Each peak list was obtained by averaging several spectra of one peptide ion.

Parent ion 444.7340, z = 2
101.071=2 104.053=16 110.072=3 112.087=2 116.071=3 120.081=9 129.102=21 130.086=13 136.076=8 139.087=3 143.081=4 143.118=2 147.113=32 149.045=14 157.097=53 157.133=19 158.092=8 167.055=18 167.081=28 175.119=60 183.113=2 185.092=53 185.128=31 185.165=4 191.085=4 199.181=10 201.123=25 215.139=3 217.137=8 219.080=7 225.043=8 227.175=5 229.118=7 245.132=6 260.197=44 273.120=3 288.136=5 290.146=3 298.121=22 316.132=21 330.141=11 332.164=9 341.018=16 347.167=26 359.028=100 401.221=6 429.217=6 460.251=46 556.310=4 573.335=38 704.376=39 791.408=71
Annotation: 104.053 immonium M, 112.087 immonium R-NH3, 157.097 a2, 158.092 y1-NH3, 167.081 b2-H2O, 175.119 y1, 185.092 b2, 191.085 int(SM-CO), 199.181 int(LL-CO), 217.137 int(ML-CO), 219.080 int(SM), 227.175 int(LL), 245.132 int(ML), 273.120 y2-NH3, 288.136 a3, 290.146 y2, 298.121 b3-H2O, 316.132 b3, 330.141 y3-NH3, 332.164 int(SML), 347.167 y3, 401.221 a4, 429.217 b4, 460.251 y4, 556.310 y5-NH3, 573.335 y5, 704.376 y6, 791.408 y7
What it could be:
1. PSMLLGDR: 99%
PTMs: none
Intensity explained: 59%
Bonds covered: 7 of 7
From protein: Putative NAD(P)-binding protein YraR (yraR, P45469)
Protein positions: 146-153
Organism: Escherichia coli

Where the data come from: Source organism: Escherichia coli. Fragmented using HCD.